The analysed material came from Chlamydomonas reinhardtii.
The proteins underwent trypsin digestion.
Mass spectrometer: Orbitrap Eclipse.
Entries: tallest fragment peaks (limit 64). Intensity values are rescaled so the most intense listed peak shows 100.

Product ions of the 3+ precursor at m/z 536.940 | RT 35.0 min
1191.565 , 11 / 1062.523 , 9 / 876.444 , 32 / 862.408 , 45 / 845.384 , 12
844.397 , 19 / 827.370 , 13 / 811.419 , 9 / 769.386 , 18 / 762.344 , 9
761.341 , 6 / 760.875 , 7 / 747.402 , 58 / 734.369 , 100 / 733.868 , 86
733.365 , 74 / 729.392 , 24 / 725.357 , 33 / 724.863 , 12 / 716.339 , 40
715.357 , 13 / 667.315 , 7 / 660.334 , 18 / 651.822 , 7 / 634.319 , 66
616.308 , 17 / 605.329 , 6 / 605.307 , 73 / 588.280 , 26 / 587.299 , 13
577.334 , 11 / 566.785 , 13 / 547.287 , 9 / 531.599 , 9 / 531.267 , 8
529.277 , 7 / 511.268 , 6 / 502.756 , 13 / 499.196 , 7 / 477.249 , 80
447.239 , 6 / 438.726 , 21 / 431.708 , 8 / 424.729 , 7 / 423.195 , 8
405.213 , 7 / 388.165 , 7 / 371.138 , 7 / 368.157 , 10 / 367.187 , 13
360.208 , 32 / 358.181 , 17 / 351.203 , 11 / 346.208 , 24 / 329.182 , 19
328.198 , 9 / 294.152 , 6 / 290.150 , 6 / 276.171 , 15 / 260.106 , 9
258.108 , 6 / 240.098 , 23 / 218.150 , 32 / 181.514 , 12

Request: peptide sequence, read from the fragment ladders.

In neutral form, the 3+ precursor at m/z 536.940 has a mass of 1607.798 Da.

y series, C-terminal residue first, counted from water plus a proton (19.018):
y2 218.150: +199.132 = a mass that would fit A + K
y3 346.208: +128.058 = Q
y4 477.249: +131.041 = M
y5 605.307: +128.058 = Q
y6 733.365: +128.058 = Q
y7 862.408: +129.043 = E
y9 1062.523: +200.115 = a mass that would fit L/I + S, or T + V
y10 1191.565: +129.042 = E
From the end of the y ladder to the whole peptide (MH+): 417.24 = a gap, not read here

b ladder, starting at 1.007 for a proton, read from the N-terminus:
b ion 290.150: +289.143 = a gap, not read here
b ion 547.287: +257.137 = a mass that would fit E + K, or R + T
b ion 634.319: +87.032 = S
b ion 747.402: +113.083 = L/I
b ion 876.444: +129.042 = E

Between the cleavages of b 290.150 and y 1191.565, by the precursor mass: 128.10 = K

What the steps support is [289.143]KESLEQQMQ[199.132]; they leave the rest open. L stands for leucine or isoleucine, which have the same mass.

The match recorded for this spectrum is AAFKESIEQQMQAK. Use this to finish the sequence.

The gap of 289.143 is AAF, calculated 289.143.
The gap of 199.132 is AK, calculated 199.132.
The peptide's calculated mass is 1607.798 Da.

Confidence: 0.99
Ion assignments: [(218.150, "y2"), (240.098, "int(EQ-H2O)"), (258.108, "int(EQ)"), (260.106, "int(QM)"), (276.171, "int(FK)"), (290.150, "b3"), (328.198, "y3-H2O"), (329.182, "y3-NH3"), (346.208, "y3"), (367.187, "y6 2+"), (388.165, "int(QQM)"), (405.213, "int(FKE)"), (423.195, "y7-NH3 2+"), (431.708, "y7 2+"), (438.726, "b8 2+"), (477.249, "y4"), (502.756, "b9 2+"), (529.277, "b5-H2O"), (531.267, "p-NH3 3+"), (531.599, "p-NH3 3+ isotope"), (547.287, "b5"), (566.785, "b10 2+"), (588.280, "y5-NH3"), (605.307, "y5"), (616.308, "b6-H2O"), (634.319, "b6"), (651.822, "y11-NH3 2+"), (660.334, "y11 2+"), (716.339, "y6-NH3"), (724.863, "y12-H2O 2+"), (725.357, "y12-NH3 2+"), (729.392, "b7-H2O"), (733.365, "y6"), (733.868, "y12 2+"), (734.369, "y12 2+ isotope"), (747.402, "b7"), (760.875, "y13-NH3 2+"), (769.386, "y13 2+"), (844.397, "y7-H2O"), (845.384, "y7-NH3"), (862.408, "y7"), (876.444, "b8"), (1062.523, "y9"), (1191.565, "y10")]